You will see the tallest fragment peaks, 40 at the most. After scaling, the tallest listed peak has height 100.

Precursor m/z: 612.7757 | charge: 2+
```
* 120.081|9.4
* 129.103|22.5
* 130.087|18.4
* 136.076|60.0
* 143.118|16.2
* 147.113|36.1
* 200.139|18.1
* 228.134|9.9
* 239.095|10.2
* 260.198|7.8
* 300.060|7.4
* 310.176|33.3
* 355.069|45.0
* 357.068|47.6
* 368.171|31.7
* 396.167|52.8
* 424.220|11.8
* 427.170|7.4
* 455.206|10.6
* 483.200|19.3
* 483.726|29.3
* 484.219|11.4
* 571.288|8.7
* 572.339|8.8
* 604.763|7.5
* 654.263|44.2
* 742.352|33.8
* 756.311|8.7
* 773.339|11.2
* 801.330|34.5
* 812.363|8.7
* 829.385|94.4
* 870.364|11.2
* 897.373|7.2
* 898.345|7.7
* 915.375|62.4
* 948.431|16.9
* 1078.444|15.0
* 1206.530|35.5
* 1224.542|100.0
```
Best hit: [-17.0265]-QFHSGNFNYK
Reliability: 99%
Other contenders: none
Modifications: cyclisation to pyroglutamate on the N-terminus
Calculated mass: 1223.5360 Da
Error: +0.7 ppm
Matched intensity: 76%
Bonds covered: 7 of 9
From protein: DNA replication licensing factor MCM5 (LOC113498723, A0A7E5W215)
Residues: 41-50
Protein's organism: Trichoplusia ni
Order taken from the database: Q1-F2, G5-N6
Explained peaks: {"y1": 147.113, "y2": 310.176, "y3": 424.220, "y4": 571.288, "y6": 742.352, "y7": 829.385, "y8++": 483.726, "b3": 396.167, "b4": 483.200, "b6": 654.263, "b7": 801.330, "b8": 915.375, "b9": 1078.444, "y1-H2O": 129.103, "y1-NH3": 130.087, "y7-NH3": 812.363, "y8-H2O": 948.431, "b8-H2O": 897.373, "b8-NH3": 898.345, "a3": 368.171, "a4": 455.206, "a7": 773.339, "precursor": 1224.542, "immonium F": 120.081, "immonium Y": 136.076}

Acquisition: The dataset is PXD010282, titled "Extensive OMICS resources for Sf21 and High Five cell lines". Species in the dataset: Spodoptera frugiperda and Trichoplusia ni. Conditions of this sample: strain: High Five; material: cells; extract: tryptic peptides, high pH reversed-phase prefractionated; method: MaxQuant Andromeda peak list, HCD FTMS. The digest was prepared with trypsin. Charge deconvolution was applied to those fragments whose charge was readable.